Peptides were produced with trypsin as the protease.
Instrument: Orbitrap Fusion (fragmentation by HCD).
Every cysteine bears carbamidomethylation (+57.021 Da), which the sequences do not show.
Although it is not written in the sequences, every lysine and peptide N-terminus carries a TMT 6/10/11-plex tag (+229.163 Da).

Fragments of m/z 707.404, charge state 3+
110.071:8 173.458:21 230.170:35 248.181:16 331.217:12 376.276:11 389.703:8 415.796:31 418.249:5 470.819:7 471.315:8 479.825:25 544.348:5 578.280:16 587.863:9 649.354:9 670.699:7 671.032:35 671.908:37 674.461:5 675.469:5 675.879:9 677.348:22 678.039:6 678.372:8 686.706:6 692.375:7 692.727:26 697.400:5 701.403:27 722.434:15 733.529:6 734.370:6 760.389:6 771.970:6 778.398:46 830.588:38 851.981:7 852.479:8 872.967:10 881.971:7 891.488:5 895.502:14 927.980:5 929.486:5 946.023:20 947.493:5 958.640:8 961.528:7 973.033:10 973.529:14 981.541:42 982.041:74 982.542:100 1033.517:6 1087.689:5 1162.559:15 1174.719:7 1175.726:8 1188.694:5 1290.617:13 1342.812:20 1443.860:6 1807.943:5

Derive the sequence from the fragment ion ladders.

For the precursor at m/z 707.404 in charge state 3+, the neutral mass is 2119.190 Da.

We read the y series from the C-terminus, starting from water plus a proton (19.018):
y1 376.276: +357.258 = K(+229.16)
y2 733.529: +357.253 = K(+229.16)
y3 830.588: +97.059 = P
y4 958.640: +128.052 = Q
y5 1087.689: +129.049 = E
y6 1174.719: +87.030 = S
y8 1342.812: +168.093 = perhaps A + P (order unknown)
y9 1443.860: +101.048 = T
Remainder from the last y ion to MH+: 676.34 = a stretch that the mass alone does not identify

The b series is read from the N-terminus and starts from a proton (1.007):
b1 331.217: +330.210 = T with the terminal +229.16
b2 418.249: +87.032 = S
b3 578.280: +160.031 = C(+57.02)
b4 677.348: +99.068 = V
b5 778.398: +101.050 = T
b? 1033.517: +255.119 = a stretch that the mass alone does not identify
b? 1162.559: +129.042 = E
b? 1290.617: +128.058 = Q
From the last b ion up to MH+ less water: 811.57 = a stretch that the mass alone does not identify

Reading, N- to C-terminus: TSCVT[168.093]SEQPKK (unresolved stretches are given as masses).

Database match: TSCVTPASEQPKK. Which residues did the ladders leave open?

- PA: calculated 168.090, observed 168.093
Its calculated mass is 2119.192 Da, and the precursor gives 2119.190.

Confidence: near certain, 99%
Peak annotations: y(1) at 376.28, y(2) at 733.53, y(3) at 830.59, y(3)^2 at 415.80, y(4) at 958.64, y(4)^2 at 479.83, y(5) at 1087.69, y(5)^2 at 544.35, y(6) at 1174.72, y(6)^2 at 587.86, y(8) at 1342.81, y(8)^2 at 671.91, y(9) at 1443.86, y(9)^2 at 722.43, y(10)^2 at 771.97, y(11)^2 at 851.98, y(12)^2 at 895.50, b(1) at 331.22, b(2) at 418.25, b(3) at 578.28, b(4) at 677.35, b(5) at 778.40, b(8) at 1033.52, b(9) at 1162.56, b(10) at 1290.62, b(12)^2 at 872.97, y(4)-17^2 at 471.32, b(5)-18 at 760.39, a(4) at 649.35, precursor-18^3 at 701.40, intact tag at 230.17, y(11)^2 isotope at 852.48, y(6) isotope at 1175.73